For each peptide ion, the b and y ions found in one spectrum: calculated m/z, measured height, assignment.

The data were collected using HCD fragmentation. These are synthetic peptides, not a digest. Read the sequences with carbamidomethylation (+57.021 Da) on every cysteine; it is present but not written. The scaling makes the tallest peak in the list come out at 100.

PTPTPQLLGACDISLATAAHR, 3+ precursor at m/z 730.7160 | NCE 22
996.520 100 y(19) 2+
897.470 44 y(17) 2+
199.108 23 b(2)
671.830 16 y(13) 2+
826.453 10 y(8)
397.208 10 b(4)
626.337 9 y(6)
848.488 9 b(8)
555.300 7 y(5)
947.994 6 y(18) 2+
728.372 6 y(14) 2+
735.404 4 b(7)
739.421 3 y(7)
1047.044 3 y(20) 2+
175.119 2 y(1)
454.252 2 y(4)
784.914 2 y(15) 2+
278.154 2 y(5) 2+

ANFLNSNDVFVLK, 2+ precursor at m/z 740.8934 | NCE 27
1035.547 100 y(9)
333.156 68 b(3)
186.087 58 b(2)
1148.631 45 y(10)
921.504 41 y(8)
260.197 24 y(2)
834.472 18 y(7)
506.334 16 y(4)
1295.699 13 y(11)
147.113 13 y(1)
648.353 12 y(11) 2+
359.265 12 y(3)
446.240 9 b(4)
605.402 9 y(5)
720.429 8 y(6)
560.283 4 b(5)
1221.590 3 b(11)
518.277 3 y(9) 2+
574.819 3 y(10) 2+
975.453 2 b(9)
647.315 2 b(6)
705.375 2 y(12) 2+
876.385 2 b(8)
1122.521 1 b(10)
1334.674 1 b(12)

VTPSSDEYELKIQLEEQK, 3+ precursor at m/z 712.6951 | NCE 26
968.481 100 y(16) 2+
201.123 25 b(2)
919.955 12 y(15) 2+
876.439 11 y(14) 2+
887.483 4 y(7)
775.409 4 y(12) 2+
564.835 3 y(9) 2+
275.171 3 y(2)
774.399 3 y(6)
710.888 3 y(11) 2+
832.923 3 y(13) 2+
1019.005 2 y(17) 2+
1015.578 2 y(8)
533.257 1 y(4)
404.214 1 y(3)
138.089 1 y(2) 2+
147.113 1 y(1)
1128.662 1 y(9)
508.293 1 y(8) 2+
444.245 1 y(7) 2+
1257.705 1 y(10)
629.356 1 y(10) 2+

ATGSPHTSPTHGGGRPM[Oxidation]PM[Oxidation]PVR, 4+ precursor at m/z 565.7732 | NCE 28
696.667 100 y(20) 3+
648.649 74 y(18) 3+
593.795 47 y(11) 2+
173.092 35 b(2)
441.885 25 y(12) 3+
616.298 20 y(17) 3+
855.414 16 y(16) 2+
317.146 15 b(4)
551.257 15 b(6)
565.284 14 y(10) 2+
570.612 14 y(16) 3+
507.919 12 y(14) 3+
761.374 11 y(14) 2+
677.660 11 y(19) 3+
730.349 10 y(21) 3+
537.752 9 b(11) 2+
662.324 9 y(12) 2+
937.437 9 b(10)
175.119 7 y(1)
414.198 6 b(5)

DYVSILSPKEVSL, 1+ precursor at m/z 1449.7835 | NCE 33
672.393 100 y(6)
465.198 34 b(4)
759.425 30 y(7)
1132.589 27 b(10)
279.098 24 b(2)
378.166 23 b(3)
1231.657 19 b(11)
578.282 14 b(5)
691.366 12 b(6)
872.509 10 y(8)
778.398 10 b(7)
575.340 9 y(5)
1072.625 5 y(10)
219.134 4 y(2)
985.593 3 y(9)
1318.689 3 b(12)
1334.757 2 y(12)
1171.693 2 y(11)

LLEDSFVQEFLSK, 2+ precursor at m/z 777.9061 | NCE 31
227.175 100 b(2)
1328.637 80 y(11)
1199.594 49 y(10)
850.467 49 y(7)
751.398 45 y(6)
997.535 32 y(8)
1084.567 32 y(9)
234.145 32 y(2)
623.340 26 y(5)
347.229 24 y(3)
494.297 21 y(4)
356.218 18 b(3)
147.113 16 y(1)
471.245 10 b(4)
558.277 7 b(5)
1061.515 7 b(9)
932.472 6 b(8)
705.345 5 b(6)

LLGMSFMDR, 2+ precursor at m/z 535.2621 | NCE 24
843.349 100 y(7)
227.175 27 b(2)
655.287 21 y(5)
956.433 11 y(8)
284.197 10 b(3)
786.327 6 y(6)
478.720 6 y(8) 2+
568.255 5 y(4)
175.119 2 y(1)
421.186 2 y(3)
415.237 2 b(4)
290.146 1 y(2)
502.269 1 b(5)
422.178 1 y(7) 2+
393.667 1 y(6) 2+

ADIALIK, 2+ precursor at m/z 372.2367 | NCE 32
260.197 100 y(2)
300.155 97 b(3)
444.318 85 y(4)
147.113 84 y(1)
557.402 46 y(5)
187.071 43 b(2)
373.281 37 y(3)
672.429 29 y(6)
371.193 8 b(4)
279.205 2 y(5) 2+
484.277 1 b(5)